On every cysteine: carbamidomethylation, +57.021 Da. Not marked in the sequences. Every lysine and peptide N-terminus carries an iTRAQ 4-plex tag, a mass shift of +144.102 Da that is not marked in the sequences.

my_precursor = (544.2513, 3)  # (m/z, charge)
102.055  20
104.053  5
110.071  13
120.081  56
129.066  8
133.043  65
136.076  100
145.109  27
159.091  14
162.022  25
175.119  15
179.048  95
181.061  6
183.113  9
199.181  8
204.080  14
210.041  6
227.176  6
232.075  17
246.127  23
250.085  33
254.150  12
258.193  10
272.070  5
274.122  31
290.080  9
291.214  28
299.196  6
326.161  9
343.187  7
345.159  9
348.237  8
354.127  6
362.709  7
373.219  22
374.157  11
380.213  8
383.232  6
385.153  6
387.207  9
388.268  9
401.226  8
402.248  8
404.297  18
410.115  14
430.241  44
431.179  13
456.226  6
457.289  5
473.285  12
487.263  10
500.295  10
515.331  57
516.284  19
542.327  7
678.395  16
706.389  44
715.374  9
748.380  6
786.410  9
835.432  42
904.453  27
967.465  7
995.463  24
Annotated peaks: {"Y immonium": 136.076, "y1": 179.048, "C(cam) immonium": 133.043, "b3": 430.241, "b5": 706.389, "b6": 835.432, "y2": 250.085, "intact tag": 145.109, "b7": 995.463, "b2": 373.219, "E immonium": 102.055, "y2-H2O": 232.075, "a5": 678.395, "y3": 410.115, "b1": 258.193, "internal CIL": 387.207, "internal LCA": 345.159, "a3": 402.248, "a7": 967.465}
Leading candidate: LDGLYECILCAC
Posterior probability: 99%
Molecular formula: C66[13C]3H111N16[15N]O22S3 | Calculated monoisotopic mass: 1629.7323 Da | Explained intensity: 51% | Backbone bonds with an ion: 9 of 11 | Organism: Mus musculus

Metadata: Origin (species): Mus musculus. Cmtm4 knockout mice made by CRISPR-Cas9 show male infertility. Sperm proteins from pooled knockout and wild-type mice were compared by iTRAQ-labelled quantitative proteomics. Sample details: material: sperm; itraq mix: Cmtm4 knockout and wild type. Proteins were proteolysed with trypsin. Spectra from Q Exactive.